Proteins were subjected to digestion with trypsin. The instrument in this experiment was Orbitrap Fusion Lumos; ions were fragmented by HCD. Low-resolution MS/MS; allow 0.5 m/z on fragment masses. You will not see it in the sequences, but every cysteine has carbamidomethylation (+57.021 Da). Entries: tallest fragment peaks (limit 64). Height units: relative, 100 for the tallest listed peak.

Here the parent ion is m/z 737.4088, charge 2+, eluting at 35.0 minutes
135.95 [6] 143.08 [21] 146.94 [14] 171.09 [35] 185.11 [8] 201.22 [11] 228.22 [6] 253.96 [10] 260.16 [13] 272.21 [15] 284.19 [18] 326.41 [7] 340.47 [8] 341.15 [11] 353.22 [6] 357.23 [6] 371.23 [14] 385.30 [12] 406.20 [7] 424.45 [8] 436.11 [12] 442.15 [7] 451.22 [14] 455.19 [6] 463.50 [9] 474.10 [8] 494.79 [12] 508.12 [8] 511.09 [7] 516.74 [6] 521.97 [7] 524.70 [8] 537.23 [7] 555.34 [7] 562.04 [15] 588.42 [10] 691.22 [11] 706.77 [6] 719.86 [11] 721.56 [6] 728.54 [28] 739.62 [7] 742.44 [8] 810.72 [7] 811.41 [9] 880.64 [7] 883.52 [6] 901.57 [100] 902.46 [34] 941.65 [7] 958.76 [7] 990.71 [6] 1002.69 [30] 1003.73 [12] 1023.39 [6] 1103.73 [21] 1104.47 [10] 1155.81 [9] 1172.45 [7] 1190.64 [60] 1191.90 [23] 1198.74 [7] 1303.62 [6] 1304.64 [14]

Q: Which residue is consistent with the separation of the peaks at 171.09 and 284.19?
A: Between the peaks lies a gap of 113.10, matching leucine or isoleucine (L/I), for which the residue mass is 113.08.

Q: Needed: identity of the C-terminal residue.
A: Residue: lysine (K).

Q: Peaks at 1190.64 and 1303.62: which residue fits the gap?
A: The gap amounts to 112.98; the matching residue is leucine or isoleucine (L/I) at residue mass 113.08.

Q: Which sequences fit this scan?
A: VAISTTPLENTSIK
Confidence: 99%
Also possible: none found

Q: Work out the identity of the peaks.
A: 143.08 = a2; 146.94 = y1; 171.09 = b2; 260.16 = y2; 284.19 = b3; 353.22 = b4-H2O; 371.23 = b4; 451.22 = y8++; 455.19 = b5-NH3; 555.34 = b6-H2O; 691.22 = y6; 728.54 = p-H2O++; 883.52 = y8-H2O; 901.57 = y8; 902.46 = y8 isotope; 1002.69 = y9; 1003.73 = y9 isotope; 1103.73 = y10; 1190.64 = y11; 1303.62 = y12

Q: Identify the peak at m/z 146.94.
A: Peak m/z 146.94 -> y1: the last residue (K), charge 1+.

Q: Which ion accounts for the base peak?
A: The ion observed at m/z 901.57 is y8. It represents the last 8 residues (PLENTSIK), charge 1+.

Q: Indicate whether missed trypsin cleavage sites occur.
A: No missed sites.

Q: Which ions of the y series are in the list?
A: y1, y2, y6, y8, y9, y10, y11 and y12.